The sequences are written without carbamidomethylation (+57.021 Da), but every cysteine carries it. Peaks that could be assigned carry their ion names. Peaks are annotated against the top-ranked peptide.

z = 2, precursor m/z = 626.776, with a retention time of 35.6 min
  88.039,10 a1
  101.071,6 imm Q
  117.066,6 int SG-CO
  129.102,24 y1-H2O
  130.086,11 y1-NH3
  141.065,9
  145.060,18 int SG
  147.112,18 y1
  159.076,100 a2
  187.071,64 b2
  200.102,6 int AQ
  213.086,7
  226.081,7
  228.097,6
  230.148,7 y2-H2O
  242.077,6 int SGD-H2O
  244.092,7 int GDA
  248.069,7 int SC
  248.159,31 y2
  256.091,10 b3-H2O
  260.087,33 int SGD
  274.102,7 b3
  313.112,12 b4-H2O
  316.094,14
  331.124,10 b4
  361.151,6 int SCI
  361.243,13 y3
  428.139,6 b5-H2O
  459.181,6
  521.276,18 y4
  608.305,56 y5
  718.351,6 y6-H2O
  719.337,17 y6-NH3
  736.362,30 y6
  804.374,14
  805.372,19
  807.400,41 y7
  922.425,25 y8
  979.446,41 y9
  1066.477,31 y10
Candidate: DASGDAQSCITK, probability 0.99
Bonds covered: 10 of 11; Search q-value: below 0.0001; Precursor neutral mass: 1251.537 Da

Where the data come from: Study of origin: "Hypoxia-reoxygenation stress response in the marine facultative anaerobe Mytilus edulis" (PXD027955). The sample was taken from Mytilus edulis. Recorded for this sample: material: digestive gland mitochondria; extract: phosphoprotein enrichment; treatment: normoxic control. Proteolysis was carried out with trypsin. For these measurements the instrument was Q Exactive.